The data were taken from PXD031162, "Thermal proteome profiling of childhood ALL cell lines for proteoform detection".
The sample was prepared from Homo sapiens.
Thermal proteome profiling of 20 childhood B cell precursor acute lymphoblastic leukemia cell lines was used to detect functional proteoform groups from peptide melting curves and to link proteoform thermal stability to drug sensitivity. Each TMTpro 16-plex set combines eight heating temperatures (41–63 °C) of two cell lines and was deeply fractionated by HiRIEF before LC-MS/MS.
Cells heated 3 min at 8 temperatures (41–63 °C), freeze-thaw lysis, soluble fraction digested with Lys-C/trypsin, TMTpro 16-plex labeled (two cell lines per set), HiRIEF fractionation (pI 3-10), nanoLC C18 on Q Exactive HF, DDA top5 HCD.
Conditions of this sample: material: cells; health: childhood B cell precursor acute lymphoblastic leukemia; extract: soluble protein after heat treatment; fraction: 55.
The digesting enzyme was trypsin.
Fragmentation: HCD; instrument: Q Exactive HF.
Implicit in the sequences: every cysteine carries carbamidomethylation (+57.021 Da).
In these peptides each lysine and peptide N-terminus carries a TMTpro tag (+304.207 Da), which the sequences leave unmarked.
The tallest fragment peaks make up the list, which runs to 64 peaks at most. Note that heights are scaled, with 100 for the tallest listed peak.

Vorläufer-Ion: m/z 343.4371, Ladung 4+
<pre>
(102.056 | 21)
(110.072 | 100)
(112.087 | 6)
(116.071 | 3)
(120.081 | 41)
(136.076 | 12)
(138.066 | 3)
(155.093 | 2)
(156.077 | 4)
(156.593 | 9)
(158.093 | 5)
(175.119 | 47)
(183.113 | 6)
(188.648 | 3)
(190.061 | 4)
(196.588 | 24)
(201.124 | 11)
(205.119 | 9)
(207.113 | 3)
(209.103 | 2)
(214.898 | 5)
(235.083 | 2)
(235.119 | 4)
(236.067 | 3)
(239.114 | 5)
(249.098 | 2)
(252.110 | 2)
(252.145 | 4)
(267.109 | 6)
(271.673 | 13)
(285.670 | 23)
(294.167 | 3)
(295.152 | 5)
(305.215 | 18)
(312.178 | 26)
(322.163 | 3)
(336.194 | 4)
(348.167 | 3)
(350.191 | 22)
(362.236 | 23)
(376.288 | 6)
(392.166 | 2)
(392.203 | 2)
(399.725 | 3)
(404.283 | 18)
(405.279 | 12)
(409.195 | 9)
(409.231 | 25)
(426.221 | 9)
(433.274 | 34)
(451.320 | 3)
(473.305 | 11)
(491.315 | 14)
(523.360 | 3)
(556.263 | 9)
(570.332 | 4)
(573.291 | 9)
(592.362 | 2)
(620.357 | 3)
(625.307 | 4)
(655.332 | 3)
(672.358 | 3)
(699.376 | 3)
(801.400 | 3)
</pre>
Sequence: GAHEVFNHR (prob. 99%)
Modified residues: only the fixed ones; Chemical formula: C54[13C]7H92N18[15N]2O16; Calculated monoisotopic mass: 1369.7176 Da; Mass error: +1.3 ppm; Share of listed intensity explained: 68%; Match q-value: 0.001; From protein: Quinone oxidoreductase (CRYZ, Q08257); Location: 193-201; Measured neutral mass: 1369.719 Da; Peptide ends: one end was not made by the enzyme
Matched peaks: immonium H 110.072, y1 175.119, immonium F 120.081, b2 433.274, y2 312.178, b3(2+) 285.670, b1 362.236, b4(2+) 350.191, immonium E 102.056, whole tag 305.215, a2 405.279, y2(2+) 156.593, y4-NH3 556.263, y4 573.291, y3 426.221, y3-NH3 409.195, immonium R-NH3 112.087, internal HE 267.109, internal HE-CO 239.114, y1-NH3 158.093, y2-NH3 295.152, b3 570.332, y5 672.358, y5-NH3 655.332, y2-H2O 294.167, b4 699.376, b5(2+) 399.725, y6 801.400, internal NH 252.110, y6-H2O(2+) 392.203, internal AH 209.103, internal HE-H2O 249.098